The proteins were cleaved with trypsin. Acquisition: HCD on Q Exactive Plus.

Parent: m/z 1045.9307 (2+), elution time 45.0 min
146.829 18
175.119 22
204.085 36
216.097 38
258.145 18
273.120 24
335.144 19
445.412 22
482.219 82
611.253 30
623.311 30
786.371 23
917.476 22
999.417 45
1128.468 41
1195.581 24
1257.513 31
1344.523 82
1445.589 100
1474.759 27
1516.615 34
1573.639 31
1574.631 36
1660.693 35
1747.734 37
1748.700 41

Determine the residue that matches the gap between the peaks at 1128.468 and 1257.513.
Spacing 129.045 -> glutamate (E), residue mass 129.043.

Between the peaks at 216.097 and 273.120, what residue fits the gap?
Gap of 57.023 observed, consistent with residue mass 57.021 for glycine (G).

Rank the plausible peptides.
1. NTGASSGATSEESTEAEFC[+57.0215]R	99%

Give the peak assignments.
175.119 -> y1+; 216.097 -> b2+; 273.120 -> b3+; 335.144 -> y2+; 482.219 -> y3+; 611.253 -> y4+; 999.417 -> y8+; 1128.468 -> y9+; 1257.513 -> y10+; 1344.523 -> y11+; 1445.589 -> y12+; 1516.615 -> y13+; 1573.639 -> y14+; 1574.631 -> y14+ isotope; 1660.693 -> y15+; 1747.734 -> y16+

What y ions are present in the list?
y1, y2, y3, y4, y8, y9, y10, y11, y12, y13, y14, y15 and y16.